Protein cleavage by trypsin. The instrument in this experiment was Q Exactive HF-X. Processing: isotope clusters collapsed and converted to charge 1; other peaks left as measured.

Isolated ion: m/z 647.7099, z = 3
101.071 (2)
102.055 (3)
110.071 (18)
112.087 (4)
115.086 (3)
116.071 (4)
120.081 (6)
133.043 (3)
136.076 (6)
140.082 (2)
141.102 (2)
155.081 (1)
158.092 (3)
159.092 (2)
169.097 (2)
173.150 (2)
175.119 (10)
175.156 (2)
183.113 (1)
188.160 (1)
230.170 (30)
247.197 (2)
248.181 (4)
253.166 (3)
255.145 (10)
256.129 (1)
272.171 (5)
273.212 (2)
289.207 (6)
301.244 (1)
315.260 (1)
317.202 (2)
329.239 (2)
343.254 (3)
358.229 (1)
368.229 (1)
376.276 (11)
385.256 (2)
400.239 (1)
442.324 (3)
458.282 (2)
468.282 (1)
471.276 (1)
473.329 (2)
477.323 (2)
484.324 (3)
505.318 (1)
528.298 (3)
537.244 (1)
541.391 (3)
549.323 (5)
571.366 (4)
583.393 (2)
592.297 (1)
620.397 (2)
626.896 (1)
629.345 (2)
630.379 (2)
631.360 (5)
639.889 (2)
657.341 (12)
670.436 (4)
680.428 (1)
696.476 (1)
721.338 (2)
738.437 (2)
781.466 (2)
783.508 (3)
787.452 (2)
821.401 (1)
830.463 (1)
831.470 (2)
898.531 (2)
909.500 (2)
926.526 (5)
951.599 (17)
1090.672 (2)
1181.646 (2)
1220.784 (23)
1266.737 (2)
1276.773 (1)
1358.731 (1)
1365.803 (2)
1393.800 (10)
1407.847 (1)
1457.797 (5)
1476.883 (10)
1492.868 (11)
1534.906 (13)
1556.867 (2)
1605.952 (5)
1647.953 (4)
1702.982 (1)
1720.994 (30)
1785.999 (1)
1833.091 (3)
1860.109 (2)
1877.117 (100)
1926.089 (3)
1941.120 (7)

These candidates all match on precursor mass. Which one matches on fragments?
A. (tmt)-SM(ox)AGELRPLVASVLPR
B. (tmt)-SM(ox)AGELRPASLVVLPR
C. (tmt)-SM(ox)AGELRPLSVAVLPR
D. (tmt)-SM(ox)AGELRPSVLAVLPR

Which one? B, (tmt)-SM(ox)AGELRPASLVVLPR. The number of matched b and y ions is 12 for A, 15 for B, 11 for C and 11 for D.

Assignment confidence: almost certain
Fragment matches: 102.055 imm. E, 112.087 imm. R-NH3, 158.092 y1-NH3, 175.119 y1, 230.170 intact tag, 255.145 y2-NH3, 272.171 y2, 289.207 a1, 317.202 b1, 368.229 y3-NH3, 385.256 y3, 400.239 b2-CH4SO, 471.276 b3-CH4SO, 484.324 y4, 528.298 b4-CH4SO, 583.393 y5, 592.297 b4, 657.341 b5-CH4SO, 696.476 y6, 721.338 b5, 783.508 y7, 926.526 b7-CH4SO, 951.599 y9, 1090.672 y10-NH3, 1181.646 b10-CH4SO, 1220.784 y11, 1358.731 b11, 1393.800 b12-CH4SO, 1457.797 b12, 1492.868 b13-CH4SO, 1556.867 b13, 1605.952 b14-CH4SO, 1941.120 prec